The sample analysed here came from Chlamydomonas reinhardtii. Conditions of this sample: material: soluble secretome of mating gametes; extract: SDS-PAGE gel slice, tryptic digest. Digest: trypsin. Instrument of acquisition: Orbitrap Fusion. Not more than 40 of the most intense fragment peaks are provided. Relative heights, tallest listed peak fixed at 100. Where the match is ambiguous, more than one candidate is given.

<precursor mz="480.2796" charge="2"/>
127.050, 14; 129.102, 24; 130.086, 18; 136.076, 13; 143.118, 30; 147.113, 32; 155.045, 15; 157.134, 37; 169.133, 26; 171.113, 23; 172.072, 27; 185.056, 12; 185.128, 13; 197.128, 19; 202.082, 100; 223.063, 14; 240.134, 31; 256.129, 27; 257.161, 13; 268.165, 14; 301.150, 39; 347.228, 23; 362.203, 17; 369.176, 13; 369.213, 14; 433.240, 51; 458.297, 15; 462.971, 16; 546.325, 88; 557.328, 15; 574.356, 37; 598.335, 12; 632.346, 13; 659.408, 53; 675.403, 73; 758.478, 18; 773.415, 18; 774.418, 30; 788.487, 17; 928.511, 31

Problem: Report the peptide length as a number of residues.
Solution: Residue count: 9.

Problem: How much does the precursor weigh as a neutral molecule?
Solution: 958.545 Da, calculated as (m/z − 1.00728) × 2.

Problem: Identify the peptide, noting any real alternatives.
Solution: GNITQVTVK - 99%

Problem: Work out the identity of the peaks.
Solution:
m/z 129.102: y_1-H2O
m/z 130.086: y_1-NH3
m/z 147.113: y_1
m/z 155.045: b_2-NH3
m/z 172.072: b_2
m/z 257.161: a_3
m/z 347.228: y_3
m/z 369.176: b_4-NH3
m/z 557.328: y_5-NH3
m/z 574.356: y_5
m/z 675.403: y_6
m/z 788.487: y_7

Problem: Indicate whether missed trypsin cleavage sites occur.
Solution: No site was missed.